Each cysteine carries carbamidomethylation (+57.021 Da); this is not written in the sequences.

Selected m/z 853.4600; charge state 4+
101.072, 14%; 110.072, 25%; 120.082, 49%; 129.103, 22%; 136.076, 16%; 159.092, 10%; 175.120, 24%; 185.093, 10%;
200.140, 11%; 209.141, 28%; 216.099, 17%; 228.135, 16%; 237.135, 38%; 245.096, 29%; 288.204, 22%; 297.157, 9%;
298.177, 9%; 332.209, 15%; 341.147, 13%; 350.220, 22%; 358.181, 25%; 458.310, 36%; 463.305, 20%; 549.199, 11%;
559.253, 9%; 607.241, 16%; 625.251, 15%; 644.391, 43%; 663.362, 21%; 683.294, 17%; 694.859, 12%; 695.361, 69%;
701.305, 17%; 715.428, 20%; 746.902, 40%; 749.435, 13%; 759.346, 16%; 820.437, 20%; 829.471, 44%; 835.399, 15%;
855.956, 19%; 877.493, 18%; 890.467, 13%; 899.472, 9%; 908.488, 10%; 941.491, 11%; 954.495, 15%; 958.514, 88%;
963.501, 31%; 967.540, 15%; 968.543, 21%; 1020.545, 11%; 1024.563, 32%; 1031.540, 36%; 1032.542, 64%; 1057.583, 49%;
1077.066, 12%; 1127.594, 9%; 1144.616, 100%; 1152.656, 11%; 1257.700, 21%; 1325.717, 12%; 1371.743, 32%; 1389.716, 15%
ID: HVILGTQQFKPNEFASQINLSVENAWGILR picked at isotope +1 (0.90)
Calculated monoisotopic mass: 3408.7943 Da; Bond coverage: 23 of 29; Source protein: Eukaryotic translation initiation factor 3 subunit D (EIF3D, O15371); Taxon: Homo sapiens; Order not fixed by the main ion series: H1-V2, G5-Q7, P11-E13, G27-I28
Fragment assignments:
101.07: imm(Q)
110.07: imm(H)
120.08: imm(F)
159.09: imm(W)
175.12: y1
200.14: internal IN-CO
209.14: a2
216.10: internal SQ
228.14: internal IN
237.14: b2
288.20: y2
332.21: b3-H2O
341.15: internal PNE
350.22: b3
458.31: y4
463.31: b4
559.25: internal PNEFA
644.39: y5
715.43: y6
746.90: b13++
749.44: b7
820.44: b14++
829.47: y7
855.96: b15++
877.49: b8
890.47: b16-H2O++
899.47: b16++
941.49: y8-NH3
954.50: b17-H2O++
958.51: y8
963.50: b17++
1024.56: b9
1057.58: y9
1077.07: b19++
1127.59: y10-NH3
1144.62: y10
1152.66: b10
1257.70: y11
1371.74: y12

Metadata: Taxon: Homo sapiens. Sample conditions: strain: HEK293; material: cells; fraction: 12. Protease used: trypsin. The fragmentation method was HCD.